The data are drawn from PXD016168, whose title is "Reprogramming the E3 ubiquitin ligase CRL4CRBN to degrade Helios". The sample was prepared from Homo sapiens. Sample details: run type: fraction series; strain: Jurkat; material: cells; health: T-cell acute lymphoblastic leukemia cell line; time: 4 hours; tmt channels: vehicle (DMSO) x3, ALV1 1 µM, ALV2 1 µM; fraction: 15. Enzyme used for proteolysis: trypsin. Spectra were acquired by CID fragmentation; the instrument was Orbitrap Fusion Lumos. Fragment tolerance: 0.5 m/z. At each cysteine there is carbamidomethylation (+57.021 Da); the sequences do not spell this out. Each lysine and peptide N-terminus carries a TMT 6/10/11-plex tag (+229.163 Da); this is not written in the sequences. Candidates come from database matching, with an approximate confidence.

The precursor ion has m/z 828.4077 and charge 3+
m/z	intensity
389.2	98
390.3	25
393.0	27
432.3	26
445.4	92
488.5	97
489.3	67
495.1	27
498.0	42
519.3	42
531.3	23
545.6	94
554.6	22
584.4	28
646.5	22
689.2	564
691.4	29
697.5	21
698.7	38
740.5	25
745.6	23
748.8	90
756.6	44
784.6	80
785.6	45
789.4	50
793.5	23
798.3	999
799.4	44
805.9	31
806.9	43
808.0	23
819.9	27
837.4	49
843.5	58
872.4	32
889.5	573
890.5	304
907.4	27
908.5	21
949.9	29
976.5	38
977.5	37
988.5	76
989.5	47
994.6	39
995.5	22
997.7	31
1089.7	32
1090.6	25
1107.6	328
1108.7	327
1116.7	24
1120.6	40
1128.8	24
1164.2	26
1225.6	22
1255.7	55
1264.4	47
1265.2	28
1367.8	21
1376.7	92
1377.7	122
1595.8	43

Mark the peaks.
b12(2+) 798.3 | y9 889.5 | y13(2+) 689.2 | b8 1107.6 | y9 M+1 890.5 | y13 1376.7 | y9(2+) 445.4 | b11(2+) 748.8 | y10 988.5 | y10 M+1 989.5 | b7 994.6 | b7-H2O 976.5 | b8-H2O 1089.7 | y9-NH3 872.4 | y7 691.4 | b6 907.4 | y11 1116.7 | b5 793.5 | b3 531.3 | y14(2+) 745.6 | b4 646.5 | b7 M+1 995.5 | b10 1367.8

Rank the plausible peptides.
MGLDFNSLPYQVPTSDEGGAR (0.99)

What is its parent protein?
Calcium-binding and coiled-coil domain-containing protein 2 (CALCOCO2, Q13137), residues 349 to 369.

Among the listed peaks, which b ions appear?
b3, b4, b5, b6, b7, b8, b10, b11 and b12.

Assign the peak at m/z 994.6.
Ion: b7. m/z: 994.6. Corresponds to the first 7 residues (MGLDFNS), charge 1+.

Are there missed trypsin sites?
It has none.